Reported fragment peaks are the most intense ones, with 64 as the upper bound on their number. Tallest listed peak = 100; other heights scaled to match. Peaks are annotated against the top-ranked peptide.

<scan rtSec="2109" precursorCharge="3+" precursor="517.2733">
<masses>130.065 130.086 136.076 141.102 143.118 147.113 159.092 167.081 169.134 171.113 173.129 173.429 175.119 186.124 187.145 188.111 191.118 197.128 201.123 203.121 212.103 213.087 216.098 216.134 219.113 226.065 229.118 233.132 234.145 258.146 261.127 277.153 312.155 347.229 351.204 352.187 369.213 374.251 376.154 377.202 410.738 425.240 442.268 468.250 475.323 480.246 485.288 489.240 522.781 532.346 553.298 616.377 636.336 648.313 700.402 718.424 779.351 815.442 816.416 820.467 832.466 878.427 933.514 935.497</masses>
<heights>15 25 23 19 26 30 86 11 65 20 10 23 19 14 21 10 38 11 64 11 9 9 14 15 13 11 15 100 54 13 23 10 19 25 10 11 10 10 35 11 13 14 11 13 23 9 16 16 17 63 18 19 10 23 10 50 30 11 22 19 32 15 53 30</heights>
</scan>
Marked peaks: 147.113 y1 +K, 234.145 y2 +S, 347.229 y3 +I, 475.323 y4 +K, 532.346 y5 +G, 718.424 y6 +W, 832.466 y7 +N, 933.514 y8 +T, 261.127 b2 +M(ox)I, 376.154 b3 +D, 489.240 b4 +L, 130.086 y1-17, 216.134 y2-18, 351.204 y6-17^2, 815.442 y7-17, 522.781 y9-17^2, 636.336 y11-18^2, 197.128 b2-64, 312.155 b3-64, 425.240 b4-64, 553.298 b5-64, 233.132 a2, 173.129 internal IS-28, 186.124 internal GK, 201.123 internal IS, 216.098 internal TN, 229.118 internal ID, 485.288 internal WGKI, 159.092 imm W
Assignment: M(ox)IDLQTNWGKISK [confident, 99%]
Elemental formula: C68H112N18O21S; Calculated mass: 1548.7970 Da; Error: +0.7 ppm; Share of listed intensity explained: 59%; Backbone bonds with an ion: 11 of 12; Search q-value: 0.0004; Neutral mass: 1548.798 Da

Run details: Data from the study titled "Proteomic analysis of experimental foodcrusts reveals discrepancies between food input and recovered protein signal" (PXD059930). Foodcrust extracted in 6 M GuHCl, reduced/alkylated (TCEP/CAA), SP3 bead clean-up, trypsin digestion, C18 ZipTip desalting; nanoLC C18 on Orbitrap Fusion, positive mode DDA top12, HCD. Proteolytic enzyme: trypsin. The instrument in this experiment was Orbitrap Fusion; ions were fragmented by HCD.